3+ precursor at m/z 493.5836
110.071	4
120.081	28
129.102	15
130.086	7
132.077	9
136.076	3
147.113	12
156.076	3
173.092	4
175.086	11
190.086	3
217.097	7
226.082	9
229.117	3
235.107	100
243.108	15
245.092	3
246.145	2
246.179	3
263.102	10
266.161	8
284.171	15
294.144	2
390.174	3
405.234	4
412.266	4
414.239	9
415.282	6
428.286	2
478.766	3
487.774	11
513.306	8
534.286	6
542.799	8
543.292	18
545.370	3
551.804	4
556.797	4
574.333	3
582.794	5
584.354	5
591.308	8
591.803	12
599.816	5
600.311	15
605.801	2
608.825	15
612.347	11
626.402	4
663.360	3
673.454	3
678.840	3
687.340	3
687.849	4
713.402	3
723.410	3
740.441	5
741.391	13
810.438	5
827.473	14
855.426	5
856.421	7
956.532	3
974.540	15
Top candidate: DFNQFSNLTKHK
Estimated confidence: firm, 99%
Close rivals: none close
PTMs: none; Molecular formula: C66H99N19O20; Intensity explained: 67%; Observed mass: 1477.729 Da; Order taken from the database: D1-F2, L8-T9
Matched peaks: 235.107 = a2 | 120.081 = immonium F | 543.292 = y9-NH3 2+ | 608.825 = y10 2+ | 243.108 = internal NQ | 284.171 = y2 | 129.102 = y1-H2O | 974.540 = y8 | 600.311 = y10-NH3 2+ | 827.473 = y7 | 147.113 = y1 | 487.774 = y8 2+ | 263.102 = b2 | 414.239 = y7 2+ | 542.799 = y9-H2O 2+ | 266.161 = y2-H2O | 130.086 = y1-NH3 | 740.441 = y6 | 810.438 = y7-NH3 | 599.816 = y10-H2O 2+ | 412.266 = y3 | 626.402 = y5 | 110.071 = immonium H | 405.234 = y7-H2O 2+ | 551.804 = y9 2+ | 390.174 = internal FNQ | 245.092 = b2-H2O | 723.410 = y6-NH3 | 478.766 = y8-H2O 2+ | 956.532 = y8-H2O

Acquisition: Sample conditions: run type: standard. Acquired with HCD fragmentation. Origin: chemical peptide synthesis.